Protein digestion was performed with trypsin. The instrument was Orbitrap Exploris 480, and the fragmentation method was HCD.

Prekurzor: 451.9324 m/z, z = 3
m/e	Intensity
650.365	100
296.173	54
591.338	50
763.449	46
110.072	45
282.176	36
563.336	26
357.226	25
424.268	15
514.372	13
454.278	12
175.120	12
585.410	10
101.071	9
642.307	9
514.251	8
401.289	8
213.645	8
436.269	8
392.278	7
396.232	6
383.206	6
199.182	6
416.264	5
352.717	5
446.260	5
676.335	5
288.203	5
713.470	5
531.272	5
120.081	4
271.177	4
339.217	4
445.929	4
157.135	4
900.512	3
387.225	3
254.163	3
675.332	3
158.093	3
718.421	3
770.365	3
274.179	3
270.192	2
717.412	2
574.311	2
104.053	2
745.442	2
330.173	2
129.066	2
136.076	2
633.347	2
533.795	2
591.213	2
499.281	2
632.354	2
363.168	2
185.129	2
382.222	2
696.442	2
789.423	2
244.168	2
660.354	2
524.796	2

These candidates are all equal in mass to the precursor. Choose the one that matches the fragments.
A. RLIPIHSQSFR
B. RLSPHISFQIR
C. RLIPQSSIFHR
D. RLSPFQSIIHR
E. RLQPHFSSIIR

B
Matched b and y ions: 2 for A, 17 for B, 2 for C, 6 for D and 6 for E.

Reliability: 0.99
Fragment assignments:
mz,ion
101.071,imm(Q)
110.072,imm(H)
120.081,imm(F)
158.093,y1-17
175.120,y1
270.192,b2
271.177,y2-17
288.203,y2
296.173,b5^2
339.217,b3-18
352.717,b6^2
357.226,b3
363.168,int. SFQ
382.222,y6^2
387.225,b7-18^2
396.232,b7^2
416.264,y3
436.269,b4-18
445.929,precursor-18^3
446.260,precursor-17^3
454.278,b4
499.281,y8^2
524.796,b9-18^2
533.795,b9^2
563.336,y4
574.311,b5-17
591.338,b5
632.354,y5-18
633.347,y5-17
650.365,y5
745.442,y6-18
763.449,y6
900.512,y7